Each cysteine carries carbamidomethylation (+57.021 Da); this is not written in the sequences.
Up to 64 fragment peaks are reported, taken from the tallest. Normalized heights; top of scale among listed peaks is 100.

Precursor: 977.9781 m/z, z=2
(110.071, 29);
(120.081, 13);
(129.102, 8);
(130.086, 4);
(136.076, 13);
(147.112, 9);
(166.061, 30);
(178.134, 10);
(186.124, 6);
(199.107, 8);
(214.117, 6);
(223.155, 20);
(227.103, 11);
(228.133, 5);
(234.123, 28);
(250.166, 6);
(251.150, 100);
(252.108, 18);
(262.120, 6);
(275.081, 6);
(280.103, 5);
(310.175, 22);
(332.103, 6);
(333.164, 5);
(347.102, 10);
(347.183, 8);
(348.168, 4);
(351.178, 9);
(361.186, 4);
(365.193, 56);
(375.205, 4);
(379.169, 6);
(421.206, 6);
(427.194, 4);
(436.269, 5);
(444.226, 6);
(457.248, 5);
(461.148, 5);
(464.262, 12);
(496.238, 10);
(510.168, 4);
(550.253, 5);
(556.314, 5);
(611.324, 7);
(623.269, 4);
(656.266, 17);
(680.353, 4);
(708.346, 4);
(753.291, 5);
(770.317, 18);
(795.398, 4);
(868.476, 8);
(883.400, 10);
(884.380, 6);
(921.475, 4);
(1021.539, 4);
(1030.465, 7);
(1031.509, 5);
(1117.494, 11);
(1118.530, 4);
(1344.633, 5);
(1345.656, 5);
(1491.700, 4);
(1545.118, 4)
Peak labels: 110.071 = H immonium | 120.081 = F immonium | 129.102 = y_1-18 | 130.086 = y_1-17 | 136.076 = Y immonium | 147.112 = y_1 | 186.124 = int NV-28 | 214.117 = int NV | 223.155 = a_2 | 228.133 = int NL | 234.123 = int FN-28 | 251.150 = b_2 | 252.108 = int HN | 262.120 = int FN | 275.081 = int NC | 310.175 = y_2 | 332.103 = int NCG | 347.102 = int CGE | 347.183 = b_3-18 | 348.168 = b_3-17 | 351.178 = int HNV | 361.186 = int NVF | 365.193 = b_3 | 375.205 = int FNL | 421.206 = y_3-18 | 436.269 = a_4 | 461.148 = int NCGE | 464.262 = b_4 | 496.238 = y_4 | 510.168 = int CGEY | 550.253 = y_9-18^2+ | 611.324 = b_5 | 656.266 = y_5 | 708.346 = b_6-17 | 753.291 = y_6-17 | 770.317 = y_6 | 883.400 = y_7 | 1030.465 = y_8 | 1117.494 = y_9 | 1344.633 = y_11 | 1491.700 = y_12
Ranking:
#1 LHNVFNLSFLNCGEYK, 99%
Chemical formula: C89H131N23O25S; Precursor mass error: +0.5 ppm; Share of listed intensity explained: 78%; Order not fixed by the main ion series: L1-H2, N6-L7, G13-E14

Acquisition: Conditions of this sample: run type: standard. Fragmentation | HCD. Origin: chemical peptide synthesis.